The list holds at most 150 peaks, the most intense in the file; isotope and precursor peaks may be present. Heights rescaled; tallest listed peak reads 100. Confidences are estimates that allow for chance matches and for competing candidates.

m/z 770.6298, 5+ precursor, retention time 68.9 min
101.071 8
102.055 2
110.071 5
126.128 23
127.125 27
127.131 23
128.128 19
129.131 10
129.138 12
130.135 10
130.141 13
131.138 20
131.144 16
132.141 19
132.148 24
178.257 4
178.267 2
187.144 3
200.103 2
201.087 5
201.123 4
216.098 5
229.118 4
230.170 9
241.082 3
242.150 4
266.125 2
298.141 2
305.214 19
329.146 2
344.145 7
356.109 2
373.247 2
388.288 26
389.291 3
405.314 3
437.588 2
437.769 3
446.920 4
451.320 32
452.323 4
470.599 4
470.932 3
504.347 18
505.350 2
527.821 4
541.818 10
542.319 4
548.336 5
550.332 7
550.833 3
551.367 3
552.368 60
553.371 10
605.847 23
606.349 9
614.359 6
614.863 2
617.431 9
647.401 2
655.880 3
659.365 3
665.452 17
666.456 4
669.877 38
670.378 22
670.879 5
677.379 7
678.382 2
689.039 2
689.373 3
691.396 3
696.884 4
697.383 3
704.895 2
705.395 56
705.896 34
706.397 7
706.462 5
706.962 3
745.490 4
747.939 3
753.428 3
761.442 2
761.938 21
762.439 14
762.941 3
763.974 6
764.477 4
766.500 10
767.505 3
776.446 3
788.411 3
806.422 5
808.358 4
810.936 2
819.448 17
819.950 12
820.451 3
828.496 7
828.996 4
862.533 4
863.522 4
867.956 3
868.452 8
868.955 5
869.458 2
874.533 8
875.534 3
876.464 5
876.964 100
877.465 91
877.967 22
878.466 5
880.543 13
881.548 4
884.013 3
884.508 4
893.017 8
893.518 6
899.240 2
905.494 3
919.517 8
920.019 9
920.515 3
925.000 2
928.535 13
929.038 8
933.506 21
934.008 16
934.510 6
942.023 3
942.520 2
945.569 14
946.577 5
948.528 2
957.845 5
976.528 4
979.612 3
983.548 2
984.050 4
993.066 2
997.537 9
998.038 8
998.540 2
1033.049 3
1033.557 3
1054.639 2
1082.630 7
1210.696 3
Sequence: K(tmtpro)ALQEAHQQALDDLQAEEDK(tmtpro)VNTLTK(tmtpro)
Reliability: highly likely
Competing matches: (tmtpro)-KALQEAHQQALDDLQAEEDK(tmtpro)VNTLTK(tmtpro) [less likely]
Positional isomers that this scan does not fully resolve.
Modified residues: a TMTpro tag on K1, a TMTpro tag on K20 and a TMTpro tag on K26; Precursor error: +0.6 ppm; Bond coverage: 24 of 25; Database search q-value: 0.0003
What each peak is, taking the likeliest candidate:
| m/z | ion |
|---|---|
| 101.071 | imm(Q) |
| 102.055 | imm(E) |
| 110.071 | imm(H) |
| 126.128 | tag reporter |
| 127.125 | tag reporter |
| 127.131 | tag reporter |
| 128.128 | tag reporter |
| 129.131 | tag reporter |
| 129.138 | tag reporter |
| 130.135 | tag reporter |
| 130.141 | tag reporter |
| 131.138 | tag reporter |
| 131.144 | tag reporter |
| 132.141 | tag reporter |
| 132.148 | tag reporter |
| 200.103 | int(QA) |
| 201.087 | int(EA) |
| 201.123 | int(LD-CO) |
| 216.098 | int(NT) |
| 229.118 | int(LD) |
| 242.150 | int(LQ) |
| 266.125 | int(HQ) |
| 305.214 | cleaved tag |
| 329.146 | int(QEA) |
| 344.145 | int(LDD) |
| 373.247 | b4++ |
| 405.314 | a1+ |
| 437.769 | b5++ |
| 446.920 | b9+++ |
| 451.320 | y1+ |
| 452.323 | y1+ M+1 |
| 470.599 | b10+++ |
| 470.932 | b10+++ M+1 |
| 504.347 | b2+ |
| 505.350 | b2+ M+1 |
| 541.818 | b7++ |
| 542.319 | b7++ M+1 |
| 548.336 | int(DK(tmtpro)) |
| 552.368 | y2+ |
| 553.371 | y2+ M+1 |
| 605.847 | b8++ |
| 606.349 | b8++ M+1 |
| 617.431 | b3+ |
| 647.401 | int(DK(tmtpro)V) |
| 659.365 | int(EDK(tmtpro)-H2O) |
| 665.452 | y3+ |
| 666.456 | y3+ M+1 |
| 669.877 | b9++ |
| 670.378 | b9++ M+1 |
| 670.879 | b9++ M+2 |
| 677.379 | int(EDK(tmtpro)) |
| 678.382 | int(EDK(tmtpro)) M+1 |
| 689.039 | b16+++ |
| 689.373 | b16+++ M+1 |
| 696.884 | b10-NH3++ |
| 697.383 | b10-NH3++ M+1 |
| 705.395 | b10++ |
| 705.896 | b10++ M+1 |
| 706.397 | b10++ M+2 |
| 706.462 | y7++ |
| 706.962 | y7++ M+1 |
| 745.490 | b4+ |
| 753.428 | b11-NH3++ |
| 761.938 | b11++ |
| 762.439 | b11++ M+1 |
| 762.941 | b11++ M+2 |
| 763.974 | y8++ |
| 764.477 | y8++ M+1 |
| 766.500 | y4+ |
| 767.505 | y4+ M+1 |
| 776.446 | int(EDK(tmtpro)V) |
| 806.422 | int(EEDK(tmtpro)) |
| 810.936 | b12-NH3++ |
| 819.448 | b12++ |
| 819.950 | b12++ M+1 |
| 820.451 | b12++ M+2 |
| 828.496 | y9++ |
| 828.996 | y9++ M+1 |
| 862.533 | y5-H2O+ |
| 863.522 | y5-NH3+ |
| 867.956 | b13-H2O++ |
| 868.452 | b13-NH3++ |
| 868.955 | b13-NH3++ M+1 |
| 869.458 | b13-NH3++ M+2 |
| 874.533 | b5+ |
| 875.534 | b5+ M+1 |
| 876.964 | b13++ |
| 877.465 | b13++ M+1 |
| 877.967 | b13++ M+2 |
| 878.466 | b13++ M+3 |
| 880.543 | y5+ |
| 881.548 | y5+ M+1 |
| 884.013 | y10-H2O++ |
| 884.508 | y10-NH3++ |
| 893.017 | y10++ |
| 893.518 | y10++ M+1 |
| 925.000 | b14-NH3++ |
| 928.535 | y11++ |
| 929.038 | y11++ M+1 |
| 933.506 | b14++ |
| 934.008 | b14++ M+1 |
| 934.510 | b14++ M+2 |
| 945.569 | b6+ |
| 946.577 | b6+ M+1 |
| 979.612 | y6+ |
| 984.050 | y12-NH3++ |
| 997.537 | b15++ |
| 998.038 | b15++ M+1 |
| 998.540 | b15++ M+2 |
| 1033.049 | b16++ |
| 1033.557 | b16++ M+1 |
| 1054.639 | a7+ |
| 1082.630 | b7+ |
| 1210.696 | b8+ |

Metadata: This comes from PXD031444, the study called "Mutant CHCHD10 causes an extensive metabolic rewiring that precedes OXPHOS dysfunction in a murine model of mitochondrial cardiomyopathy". Sample origin: Mus musculus. Cleavage enzyme: trypsin. The fragmentation method was HCD, and the measurements were made on Orbitrap Fusion Lumos.